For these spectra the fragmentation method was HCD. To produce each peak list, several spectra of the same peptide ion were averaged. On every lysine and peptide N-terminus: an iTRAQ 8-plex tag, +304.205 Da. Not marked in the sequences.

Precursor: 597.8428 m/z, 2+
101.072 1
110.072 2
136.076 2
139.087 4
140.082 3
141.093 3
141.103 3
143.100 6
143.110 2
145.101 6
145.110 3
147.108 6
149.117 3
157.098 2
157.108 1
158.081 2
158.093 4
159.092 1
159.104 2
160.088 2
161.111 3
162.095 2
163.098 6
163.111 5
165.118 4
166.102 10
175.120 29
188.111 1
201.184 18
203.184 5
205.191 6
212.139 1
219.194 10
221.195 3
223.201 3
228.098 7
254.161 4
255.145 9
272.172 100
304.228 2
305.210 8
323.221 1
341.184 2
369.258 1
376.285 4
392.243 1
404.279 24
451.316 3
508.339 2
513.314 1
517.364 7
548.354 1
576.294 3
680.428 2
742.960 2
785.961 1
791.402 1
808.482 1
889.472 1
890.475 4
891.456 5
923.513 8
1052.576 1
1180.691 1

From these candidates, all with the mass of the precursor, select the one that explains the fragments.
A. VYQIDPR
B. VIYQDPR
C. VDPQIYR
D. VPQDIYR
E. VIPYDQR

B = VIYQDPR.

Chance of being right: 0.99
Labelled peaks: 101.072: imm. Q, 136.076: imm. Y, 157.108: y1-H2O, 158.093: y1-NH3, 175.120: y1, 254.161: y2-H2O, 255.145: y2-NH3, 272.172: y2, 305.210: whole tag, 376.285: a1, 404.279: b1, 517.364: b2, 680.428: b3, 791.402: y6, 808.482: b4, 923.513: b5